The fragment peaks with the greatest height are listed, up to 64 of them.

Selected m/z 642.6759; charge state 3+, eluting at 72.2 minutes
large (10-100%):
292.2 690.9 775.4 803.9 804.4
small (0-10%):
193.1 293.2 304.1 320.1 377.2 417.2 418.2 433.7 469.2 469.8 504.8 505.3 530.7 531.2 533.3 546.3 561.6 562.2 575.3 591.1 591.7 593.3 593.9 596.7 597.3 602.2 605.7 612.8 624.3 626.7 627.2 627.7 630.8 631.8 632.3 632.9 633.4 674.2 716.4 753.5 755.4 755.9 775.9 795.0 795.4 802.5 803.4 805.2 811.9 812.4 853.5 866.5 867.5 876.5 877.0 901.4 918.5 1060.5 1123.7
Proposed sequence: (+304.21)-VEYGIAADSAVELER
How sure: probable
Elemental formula: C78[13C]7H137N19[15N]2O29
Calculated monoisotopic mass: 1925.0067 Da
From protein: Cys-tRNA(Pro) deacylase YbaK (KY5_7030, A0A291QKF2)
Protein's organism: Streptomyces formicae
Residues the ladder does not order: V1-E2, Y3-G4, A10-V11, E14-R15
Peak assignments:
ion	m/z
y2	304.1
y3	417.2
b6++	469.2
b7++	504.8
b2	533.3
y4	546.3
b10-H2O++	632.3
b11++	690.9
y6	716.4
b4	753.5
b5	866.5
y8	918.5
y10	1060.5
b8	1123.7

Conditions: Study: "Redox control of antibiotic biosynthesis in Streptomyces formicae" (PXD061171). Sample from Streptomyces formicae. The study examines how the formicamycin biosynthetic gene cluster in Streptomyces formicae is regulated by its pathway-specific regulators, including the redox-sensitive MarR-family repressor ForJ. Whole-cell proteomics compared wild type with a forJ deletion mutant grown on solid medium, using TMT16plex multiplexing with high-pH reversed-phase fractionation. Experimental condition: material: whole-cell biomass; medium: SFM agar; time: 5 days growth. Digestion of the proteins employed trypsin. MS2 spectra: CID, acquired on Orbitrap Eclipse. Fragments were measured at unit resolution, so match them within 0.5 m/z.